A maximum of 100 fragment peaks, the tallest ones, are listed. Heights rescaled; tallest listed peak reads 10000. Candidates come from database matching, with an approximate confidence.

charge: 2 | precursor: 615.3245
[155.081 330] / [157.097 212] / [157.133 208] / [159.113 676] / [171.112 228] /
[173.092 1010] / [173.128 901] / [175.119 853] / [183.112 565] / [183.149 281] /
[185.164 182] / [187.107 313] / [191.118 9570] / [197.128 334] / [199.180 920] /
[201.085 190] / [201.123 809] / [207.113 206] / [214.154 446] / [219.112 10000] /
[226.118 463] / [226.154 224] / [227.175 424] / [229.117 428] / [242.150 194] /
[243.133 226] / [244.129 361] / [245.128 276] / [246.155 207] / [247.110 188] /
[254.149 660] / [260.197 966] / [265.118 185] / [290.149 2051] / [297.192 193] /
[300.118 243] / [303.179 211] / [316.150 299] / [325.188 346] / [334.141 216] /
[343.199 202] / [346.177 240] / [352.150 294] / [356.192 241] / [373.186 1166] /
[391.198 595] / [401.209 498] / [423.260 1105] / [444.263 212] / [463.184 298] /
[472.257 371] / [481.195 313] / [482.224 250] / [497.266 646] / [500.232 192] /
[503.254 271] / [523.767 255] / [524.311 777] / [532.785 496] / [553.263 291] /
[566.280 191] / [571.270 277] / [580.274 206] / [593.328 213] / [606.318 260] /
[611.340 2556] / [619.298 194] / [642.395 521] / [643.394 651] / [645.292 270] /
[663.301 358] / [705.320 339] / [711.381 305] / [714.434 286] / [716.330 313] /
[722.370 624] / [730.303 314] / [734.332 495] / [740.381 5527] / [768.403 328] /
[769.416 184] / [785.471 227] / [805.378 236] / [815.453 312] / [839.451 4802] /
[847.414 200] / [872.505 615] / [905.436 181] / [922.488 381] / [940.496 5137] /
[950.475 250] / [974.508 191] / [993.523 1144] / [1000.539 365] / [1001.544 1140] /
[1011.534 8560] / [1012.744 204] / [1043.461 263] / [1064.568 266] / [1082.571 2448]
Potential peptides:
- FAATVESTYLK: 99%
Modified residues: none
Monoisotopic mass: 1228.6340 Da
Error: +0.4 ppm
Explained intensity: 76%
Bond coverage: 9 of 10
Measured neutral mass: 1228.634 Da
Peak identities: int. AT-H2O (155.081); int. AT (173.092); int. TV-CO (173.128); int. TV-H2O (183.112); a2 (191.118); int. TV (201.123); b2 (219.112); int. AAT-H2O (226.118); int. VE (229.117); int. AAT (244.129); y2 (260.197); int. TY (265.118); b3 (290.149); int. VES (316.150); int. STY-H2O (334.141); int. AATV (343.199); int. STY (352.150); b4-H2O (373.186); b4 (391.198); y3 (423.260); b5-H2O (472.257); int. ESTY (481.195); y9-H2O^2+ (497.266); y4 (524.311); y10-H2O^2+ (532.785); y5-H2O (593.328); p-H2O^2+ (606.318); y5 (611.340); y6-H2O (722.370); y6 (740.381); y7 (839.451); y8-H2O (922.488); y8 (940.496); y9-H2O (993.523); y9 (1011.534); y10-H2O (1064.568); y10 (1082.571)

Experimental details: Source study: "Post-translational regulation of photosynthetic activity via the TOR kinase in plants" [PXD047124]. Sample from Nicotiana benthamiana. Conditions of this sample: material: leaf; treatment: biotin labelling; time: 30 min; extract: streptavidin enrichment of biotinylated proteins. Protease used: trypsin. Peptides were fragmented with HCD and the spectra were recorded on Q Exactive.